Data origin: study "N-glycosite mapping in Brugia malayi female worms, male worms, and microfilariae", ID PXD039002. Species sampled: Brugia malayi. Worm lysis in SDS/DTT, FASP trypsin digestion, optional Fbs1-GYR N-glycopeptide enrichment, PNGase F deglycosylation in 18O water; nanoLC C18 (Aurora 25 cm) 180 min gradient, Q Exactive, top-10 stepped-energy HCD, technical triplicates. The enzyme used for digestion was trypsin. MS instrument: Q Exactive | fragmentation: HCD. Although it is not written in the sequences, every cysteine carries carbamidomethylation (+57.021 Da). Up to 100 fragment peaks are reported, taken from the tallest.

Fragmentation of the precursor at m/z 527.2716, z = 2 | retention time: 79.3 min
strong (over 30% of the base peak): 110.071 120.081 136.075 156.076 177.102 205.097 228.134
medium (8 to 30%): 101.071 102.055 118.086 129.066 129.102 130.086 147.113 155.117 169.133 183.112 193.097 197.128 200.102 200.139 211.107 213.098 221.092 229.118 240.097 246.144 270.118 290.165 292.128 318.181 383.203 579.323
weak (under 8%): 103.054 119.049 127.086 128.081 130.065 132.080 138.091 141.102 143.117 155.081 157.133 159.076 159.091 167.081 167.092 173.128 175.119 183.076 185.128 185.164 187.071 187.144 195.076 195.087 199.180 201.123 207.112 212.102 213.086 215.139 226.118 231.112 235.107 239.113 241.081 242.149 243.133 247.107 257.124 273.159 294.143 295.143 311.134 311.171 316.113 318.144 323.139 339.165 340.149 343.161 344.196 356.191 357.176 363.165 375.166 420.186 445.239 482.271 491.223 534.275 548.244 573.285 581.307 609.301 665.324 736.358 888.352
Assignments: 118.086 y1 +V | 246.144 y2 +Q | 445.239 y4 +AQ | 665.324 y6 +GY | 736.358 y7 +A | 205.097 b2 +GF | 318.181 b3 +L | 609.301 b6 +AGY | 228.134 y2-H2O | 229.118 y2-NH3 | 356.191 y3-H2O | 357.176 y3-NH3 | 177.102 a2 | 581.307 a6 | 242.149 int(LAG) | 292.128 int(AGY) | 363.165 int(YAQ) | 420.186 int(GYAQ) | 491.223 int(YAQQ) | 101.071 imm. Q | 120.081 imm. F | 136.075 imm. Y
Candidate peptides:
  GFLAGYAQQV (0.98)
Modified residues: none | Chemical formula: C49H72N12O14 | Mass error: -0.4 ppm | Intensity explained: 41% | Cleavages seen: 6 of 9 | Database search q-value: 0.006 | Measured neutral mass: 1052.529 Da